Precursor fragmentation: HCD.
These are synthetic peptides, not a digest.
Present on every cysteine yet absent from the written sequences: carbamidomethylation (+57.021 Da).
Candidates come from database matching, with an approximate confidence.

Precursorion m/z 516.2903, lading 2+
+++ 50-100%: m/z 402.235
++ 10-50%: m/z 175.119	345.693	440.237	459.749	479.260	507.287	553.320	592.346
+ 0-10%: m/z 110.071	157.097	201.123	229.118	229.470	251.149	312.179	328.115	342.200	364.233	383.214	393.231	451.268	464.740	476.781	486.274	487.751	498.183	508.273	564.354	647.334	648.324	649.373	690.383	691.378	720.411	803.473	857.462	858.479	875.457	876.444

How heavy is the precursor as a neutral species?
By the relation M = (m/z − 1.00728) × 2, M is 1030.566 Da.

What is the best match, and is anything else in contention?
LDLHLGAHR [0.99]

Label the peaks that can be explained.
- imm(H), 110.071
- y1, 175.119
- a2, 201.123
- b2, 229.118
- LH internal, 251.149
- y2, 312.179
- b3, 342.200
- y6^2+, 345.693
- LHL internal, 364.233
- y3, 383.214
- y7^2+, 402.235
- y4, 440.237
- a4, 451.268
- y8^2+, 459.749
- b4, 479.260
- precursor-H2O^2+, 507.287
- y5, 553.320
- a5, 564.354
- b5, 592.346
- b6, 649.373
- y6, 690.383
- b7, 720.411
- b8, 857.462

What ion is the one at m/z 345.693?
For m/z 345.693, the assignment is y6^2+: the last 6 residues (HLGAHR), charge 2+.

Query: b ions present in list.
b2, b3, b4, b5, b6, b7 and b8.